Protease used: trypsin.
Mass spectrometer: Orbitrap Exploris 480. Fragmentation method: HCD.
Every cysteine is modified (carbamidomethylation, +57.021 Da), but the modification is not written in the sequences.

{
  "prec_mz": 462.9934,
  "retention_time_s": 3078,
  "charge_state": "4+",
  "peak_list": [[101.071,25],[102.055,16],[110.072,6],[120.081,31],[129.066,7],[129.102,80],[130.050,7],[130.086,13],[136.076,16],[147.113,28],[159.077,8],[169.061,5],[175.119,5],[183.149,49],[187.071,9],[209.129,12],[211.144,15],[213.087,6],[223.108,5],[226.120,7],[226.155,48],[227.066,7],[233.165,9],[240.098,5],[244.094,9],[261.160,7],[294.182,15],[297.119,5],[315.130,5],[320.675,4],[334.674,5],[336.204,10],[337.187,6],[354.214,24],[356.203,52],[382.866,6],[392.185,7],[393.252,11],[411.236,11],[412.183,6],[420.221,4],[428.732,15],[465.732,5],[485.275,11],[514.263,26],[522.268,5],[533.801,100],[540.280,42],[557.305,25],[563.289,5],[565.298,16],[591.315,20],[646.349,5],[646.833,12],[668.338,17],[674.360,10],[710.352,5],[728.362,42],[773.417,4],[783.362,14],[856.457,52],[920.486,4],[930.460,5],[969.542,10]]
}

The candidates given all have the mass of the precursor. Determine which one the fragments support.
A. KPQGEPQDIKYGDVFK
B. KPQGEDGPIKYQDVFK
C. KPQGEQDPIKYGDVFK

Answer: C, KPQGEQDPIKYGDVFK. Count of matched b and y ions: 13 for A, 7 for B and 20 for C.

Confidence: 0.98
Fragment assignments: 147.113 (y1); 294.182 (y2); 393.252 (y3); 565.298 (y5); 728.362 (y6); 856.457 (y7); 428.732 (y7^2); 969.542 (y8); 485.275 (y8^2); 533.801 (y9^2); 356.203 (y9^3); 591.315 (y10^2); 226.155 (b2); 354.214 (b3); 411.236 (b4); 540.280 (b5); 668.338 (b6); 334.674 (b6^2); 783.362 (b7); 392.185 (b7^2); 129.102 (y1-H2O); 130.086 (y1-NH3); 710.352 (y6-H2O); 420.221 (y7-NH3^2); 646.833 (y11-NH3^2); 209.129 (b2-NH3); 336.204 (b3-H2O); 337.187 (b3-NH3); 522.268 (b5-H2O); 159.077 (int. GE-CO); 169.061 (int. GE-H2O); 183.149 (int. PI-CO); 187.071 (int. GE); 211.144 (int. PI); 213.087 (int. DP); 226.120 (int. PQ); 244.094 (int. QD); 297.119 (int. QGE-H2O); 315.130 (int. QGE); 412.183 (int. PQGE); 101.071 (immonium Q); 102.055 (immonium E); 120.081 (immonium F); 136.076 (immonium Y)